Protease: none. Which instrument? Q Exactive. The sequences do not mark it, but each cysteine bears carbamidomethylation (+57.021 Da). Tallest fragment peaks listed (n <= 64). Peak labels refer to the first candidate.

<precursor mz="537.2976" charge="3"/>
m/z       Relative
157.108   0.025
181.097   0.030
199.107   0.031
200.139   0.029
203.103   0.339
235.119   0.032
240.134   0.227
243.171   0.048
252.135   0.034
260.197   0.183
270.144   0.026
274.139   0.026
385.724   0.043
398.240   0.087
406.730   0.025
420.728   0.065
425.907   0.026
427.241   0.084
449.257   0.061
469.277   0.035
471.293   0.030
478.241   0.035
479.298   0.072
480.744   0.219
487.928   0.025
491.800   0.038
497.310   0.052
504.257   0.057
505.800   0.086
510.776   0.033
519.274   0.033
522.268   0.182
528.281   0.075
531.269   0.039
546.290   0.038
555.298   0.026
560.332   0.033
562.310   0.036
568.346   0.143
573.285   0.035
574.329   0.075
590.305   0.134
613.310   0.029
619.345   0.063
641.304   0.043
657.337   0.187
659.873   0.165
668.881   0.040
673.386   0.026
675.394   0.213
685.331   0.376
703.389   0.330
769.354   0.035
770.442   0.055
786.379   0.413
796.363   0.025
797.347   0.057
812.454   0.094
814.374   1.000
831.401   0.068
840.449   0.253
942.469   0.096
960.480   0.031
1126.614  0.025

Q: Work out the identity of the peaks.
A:
203.103 → y2
274.139 → y3
673.386 → y7
770.442 → y8
385.724 → y8++
427.241 → b4
590.305 → b5
703.389 → b6
840.449 → b7
420.728 → b7++
555.298 → b10++
619.345 → b11++
668.881 → b12++
510.776 → b9-H2O++
546.290 → b10-H2O++
659.873 → b12-H2O++
562.310 → a5
675.394 → a6
812.454 → a7
252.135 → internal PTA-H2O
270.144 → internal PTA
398.240 → internal PTAK
497.310 → internal PTAKV
568.346 → internal PTAKVA

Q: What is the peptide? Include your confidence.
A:
#1 RGNVYIHPTAKVAPS [confident, 99%]

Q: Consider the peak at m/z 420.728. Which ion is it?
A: The signal at m/z 420.728 is annotated b7++: the first 7 residues (RGNVYIH), charge 2+.

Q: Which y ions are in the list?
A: y2, y3, y7 and y8.

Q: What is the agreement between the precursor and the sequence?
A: The calculated value is m/z 537.2985, and the resulting error is -1.6 ppm.